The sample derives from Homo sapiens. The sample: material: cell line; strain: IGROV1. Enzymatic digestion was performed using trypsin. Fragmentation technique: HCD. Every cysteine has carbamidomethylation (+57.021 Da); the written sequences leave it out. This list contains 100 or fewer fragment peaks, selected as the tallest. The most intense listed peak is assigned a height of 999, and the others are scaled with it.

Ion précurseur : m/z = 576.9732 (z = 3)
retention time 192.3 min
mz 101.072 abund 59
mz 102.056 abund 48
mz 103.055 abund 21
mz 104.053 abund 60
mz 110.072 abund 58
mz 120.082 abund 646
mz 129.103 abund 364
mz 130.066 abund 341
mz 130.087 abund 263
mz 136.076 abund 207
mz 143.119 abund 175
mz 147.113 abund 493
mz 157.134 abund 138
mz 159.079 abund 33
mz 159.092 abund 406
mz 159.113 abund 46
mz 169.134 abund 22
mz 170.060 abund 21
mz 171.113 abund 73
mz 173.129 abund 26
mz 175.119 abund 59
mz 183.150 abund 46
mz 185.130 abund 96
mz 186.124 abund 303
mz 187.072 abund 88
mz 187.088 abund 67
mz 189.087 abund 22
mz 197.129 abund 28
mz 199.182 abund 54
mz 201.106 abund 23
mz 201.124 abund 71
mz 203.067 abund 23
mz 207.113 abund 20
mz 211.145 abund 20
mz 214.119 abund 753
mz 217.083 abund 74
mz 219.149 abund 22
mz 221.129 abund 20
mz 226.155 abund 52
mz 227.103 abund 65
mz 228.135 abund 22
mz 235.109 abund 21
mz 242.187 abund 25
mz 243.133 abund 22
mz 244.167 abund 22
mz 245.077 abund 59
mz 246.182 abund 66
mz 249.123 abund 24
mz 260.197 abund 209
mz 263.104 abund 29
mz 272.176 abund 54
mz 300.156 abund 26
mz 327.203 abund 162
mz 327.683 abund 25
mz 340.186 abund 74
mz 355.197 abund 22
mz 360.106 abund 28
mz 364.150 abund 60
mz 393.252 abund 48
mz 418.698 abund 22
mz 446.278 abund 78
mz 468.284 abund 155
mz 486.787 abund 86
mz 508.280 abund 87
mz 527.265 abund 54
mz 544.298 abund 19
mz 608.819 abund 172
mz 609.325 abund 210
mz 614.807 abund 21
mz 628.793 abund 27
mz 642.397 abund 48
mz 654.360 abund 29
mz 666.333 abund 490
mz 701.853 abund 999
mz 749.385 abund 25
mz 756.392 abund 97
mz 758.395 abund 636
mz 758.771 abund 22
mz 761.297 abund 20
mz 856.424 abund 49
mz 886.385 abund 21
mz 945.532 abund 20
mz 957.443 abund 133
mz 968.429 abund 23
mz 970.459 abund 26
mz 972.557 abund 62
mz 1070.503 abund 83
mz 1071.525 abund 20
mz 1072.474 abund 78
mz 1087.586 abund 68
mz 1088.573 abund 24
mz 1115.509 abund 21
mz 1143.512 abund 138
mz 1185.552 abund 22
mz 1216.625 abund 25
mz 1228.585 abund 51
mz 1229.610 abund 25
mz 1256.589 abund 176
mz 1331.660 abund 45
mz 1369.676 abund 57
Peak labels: 147.113 y1, 260.197 y2, 446.278 y3, 642.397 y5, 972.557 y8, 486.787 y8^2, 1087.586 y9, 544.298 y9^2, 1216.625 y10, 608.819 y10^2, 1331.660 y11, 666.333 y11^2, 701.853 y12^2, 758.395 y13^2, 214.119 b2, 327.203 b3, 129.103 y1-H2O, 130.087 y1-NH3, 242.187 y2-H2O, 749.385 y13-H2O^2, 186.124 a2, 157.134 int. LA-CO, 169.134 int. PV-CO, 185.130 int. LA, 187.072 int. AD, 197.129 int. PV, 203.067 int. DS, 217.083 int. DE-CO, 245.077 int. DE, 300.156 int. LAD, 360.106 int. DED, 102.056 imm(E), 159.092 imm(W), 609.325 y10^2 M+1
Best match: (carb)-GILADEDSSRPVWLK [confident]
Formula: C76H121N21O25; Measured neutral mass: 1727.898 Da